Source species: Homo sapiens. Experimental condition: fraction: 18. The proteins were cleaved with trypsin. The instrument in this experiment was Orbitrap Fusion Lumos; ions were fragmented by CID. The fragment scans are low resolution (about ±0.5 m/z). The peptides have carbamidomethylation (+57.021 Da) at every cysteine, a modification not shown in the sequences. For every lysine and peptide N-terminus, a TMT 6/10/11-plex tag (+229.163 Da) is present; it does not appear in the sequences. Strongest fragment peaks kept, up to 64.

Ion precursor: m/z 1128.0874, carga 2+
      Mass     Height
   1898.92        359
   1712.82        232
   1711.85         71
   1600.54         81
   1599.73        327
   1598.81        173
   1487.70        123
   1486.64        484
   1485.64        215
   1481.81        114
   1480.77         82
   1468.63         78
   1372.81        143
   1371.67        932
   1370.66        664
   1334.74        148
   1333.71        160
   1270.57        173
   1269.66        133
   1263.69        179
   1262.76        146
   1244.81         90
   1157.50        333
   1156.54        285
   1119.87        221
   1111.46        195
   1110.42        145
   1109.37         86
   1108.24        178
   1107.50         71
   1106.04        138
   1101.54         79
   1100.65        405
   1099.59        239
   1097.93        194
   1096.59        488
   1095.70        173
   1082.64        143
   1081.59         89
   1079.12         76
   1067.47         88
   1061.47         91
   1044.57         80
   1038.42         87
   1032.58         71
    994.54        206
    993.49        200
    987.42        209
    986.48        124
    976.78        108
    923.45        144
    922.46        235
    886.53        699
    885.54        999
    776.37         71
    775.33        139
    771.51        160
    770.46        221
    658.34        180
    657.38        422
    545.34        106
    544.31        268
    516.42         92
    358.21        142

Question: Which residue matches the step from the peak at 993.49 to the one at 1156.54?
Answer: That is a gap of 163.05, so it matches tyrosine (Y) (residue mass 163.06).

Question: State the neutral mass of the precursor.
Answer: Result 2254.160 Da; calc: (m/z − 1.00728) × 2.

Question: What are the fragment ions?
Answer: 358.21 b1, 516.42 a2, 544.31 b2, 545.34 b2 isotope, 657.38 b3, 658.34 b3 isotope, 770.46 b4, 775.33 y7, 776.37 y7 isotope, 885.54 b5, 886.53 b5 isotope, 922.46 y8, 923.45 y8 isotope, 986.48 b6, 993.49 y9, 1081.59 b7-H2O, 1082.64 b7-NH3, 1099.59 b7, 1156.54 y10, 1262.76 b8, 1269.66 y11, 1333.71 b9, 1334.74 b9 isotope, 1370.66 y12, 1468.63 y13-NH3, 1480.77 b10, 1485.64 y13, 1598.81 y14, 1711.85 y15

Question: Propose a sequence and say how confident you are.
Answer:
1. QWLIDTLYAFNSGNVER (confident)

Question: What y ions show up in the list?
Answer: y7, y8, y9, y10, y11, y12, y13, y14 and y15.